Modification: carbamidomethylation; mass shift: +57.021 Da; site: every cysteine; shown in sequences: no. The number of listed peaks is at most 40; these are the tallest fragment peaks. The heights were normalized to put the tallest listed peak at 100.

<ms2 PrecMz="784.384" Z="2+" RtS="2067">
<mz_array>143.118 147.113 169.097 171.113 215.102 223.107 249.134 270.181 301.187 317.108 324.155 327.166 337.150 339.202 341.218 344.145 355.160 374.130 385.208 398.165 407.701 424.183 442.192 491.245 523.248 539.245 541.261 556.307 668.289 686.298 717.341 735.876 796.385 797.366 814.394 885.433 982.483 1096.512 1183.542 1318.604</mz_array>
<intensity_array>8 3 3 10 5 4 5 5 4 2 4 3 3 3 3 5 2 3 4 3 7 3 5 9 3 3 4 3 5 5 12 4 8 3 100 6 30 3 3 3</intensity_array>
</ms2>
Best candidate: GLVDSNPAPPESQEK (99%)
Modified residues: none; Calculated mass: 1566.7526 Da; Intensity explained: 76%; Bonds covered: 9 of 14; Organism: Homo sapiens; Observed mass: 1566.753 Da
Peak assignments: a2 (143.118), y1 (147.113), int. PA (169.097), b2 (171.113), int. VD (215.102), b3 (270.181), int. DSN (317.108), int. PPE (324.155), b4 (385.208), y7²⁺ (407.701), int. PESQ (442.192), y4 (491.245), int. PPESQ (539.245), int. PPESQE (668.289), y6 (717.341), y7-H2O (796.385), y7-NH3 (797.366), y7 (814.394), y8 (885.433), y9 (982.483)

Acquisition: Taxonomy: Homo sapiens. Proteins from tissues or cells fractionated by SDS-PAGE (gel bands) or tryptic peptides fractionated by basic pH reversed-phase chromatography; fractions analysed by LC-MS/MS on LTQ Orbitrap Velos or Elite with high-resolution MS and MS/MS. Sample conditions: clinical group: histologically normal; time: adult; material: retina; extract: basic reversed-phase peptide fractionation; method: basic reversed-phase fractionation, LTQ Orbitrap Elite; fraction: 16. Fragment ions were generated by HCD.